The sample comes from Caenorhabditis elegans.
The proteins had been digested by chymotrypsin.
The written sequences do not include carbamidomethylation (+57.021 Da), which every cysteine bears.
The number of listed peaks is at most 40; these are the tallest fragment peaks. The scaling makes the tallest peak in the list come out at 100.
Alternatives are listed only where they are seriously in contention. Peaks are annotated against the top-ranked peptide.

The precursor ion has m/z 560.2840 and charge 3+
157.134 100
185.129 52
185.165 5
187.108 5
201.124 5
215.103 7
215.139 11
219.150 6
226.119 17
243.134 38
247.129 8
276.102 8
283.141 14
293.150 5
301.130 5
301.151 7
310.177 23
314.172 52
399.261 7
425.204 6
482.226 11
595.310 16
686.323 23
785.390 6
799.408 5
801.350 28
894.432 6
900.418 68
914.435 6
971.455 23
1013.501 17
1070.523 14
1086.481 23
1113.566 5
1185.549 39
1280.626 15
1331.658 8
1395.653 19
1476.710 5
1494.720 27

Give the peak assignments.
157.134: a2, 185.129: b2, 293.150: y2-NH3, 301.151: internal GDK, 310.177: y2, 425.204: y3, 482.226: y4, 595.310: y5, 1280.626: y11, 1395.653: y12, 1476.710: y13-H2O, 1494.720: y13

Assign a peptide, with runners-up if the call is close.
AIVDSQRQADIGDKY
Probability: 98%

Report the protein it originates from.
Endoplasmic reticulum resident protein 44.2 (erp-44.2, Q17688), residues 83 to 97.

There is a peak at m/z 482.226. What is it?
Peak at m/z 482.226, assigned y4: the last 4 residues (GDKY), charge 1+.

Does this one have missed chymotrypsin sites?
None.